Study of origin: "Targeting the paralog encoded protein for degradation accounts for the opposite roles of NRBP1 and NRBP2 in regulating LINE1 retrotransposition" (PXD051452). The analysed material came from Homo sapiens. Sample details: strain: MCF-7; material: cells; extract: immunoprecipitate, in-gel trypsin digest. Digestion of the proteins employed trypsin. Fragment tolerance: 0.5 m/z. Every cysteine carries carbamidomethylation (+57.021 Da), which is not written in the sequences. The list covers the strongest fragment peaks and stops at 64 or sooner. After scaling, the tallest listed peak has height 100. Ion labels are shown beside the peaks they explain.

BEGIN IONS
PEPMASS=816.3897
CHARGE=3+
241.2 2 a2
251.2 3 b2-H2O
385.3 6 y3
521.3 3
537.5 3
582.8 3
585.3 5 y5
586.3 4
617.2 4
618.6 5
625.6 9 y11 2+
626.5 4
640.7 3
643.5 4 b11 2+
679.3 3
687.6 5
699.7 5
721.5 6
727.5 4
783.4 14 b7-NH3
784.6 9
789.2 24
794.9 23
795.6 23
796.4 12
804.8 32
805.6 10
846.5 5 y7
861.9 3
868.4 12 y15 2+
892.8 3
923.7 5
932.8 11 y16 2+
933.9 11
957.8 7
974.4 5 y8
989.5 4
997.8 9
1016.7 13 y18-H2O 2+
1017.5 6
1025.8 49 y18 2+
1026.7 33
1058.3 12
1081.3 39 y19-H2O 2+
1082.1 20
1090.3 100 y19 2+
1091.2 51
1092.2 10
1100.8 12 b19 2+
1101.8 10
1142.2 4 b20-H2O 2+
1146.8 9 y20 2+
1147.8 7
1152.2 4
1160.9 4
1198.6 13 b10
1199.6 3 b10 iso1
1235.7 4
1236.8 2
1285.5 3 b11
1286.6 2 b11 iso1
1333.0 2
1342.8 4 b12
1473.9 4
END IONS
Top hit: [Acetyl]-LLEGEESRLESGMQNM[Oxidation]SIHTK [80%] / anything else [20%]
Precursor neutral mass: 2446.147 Da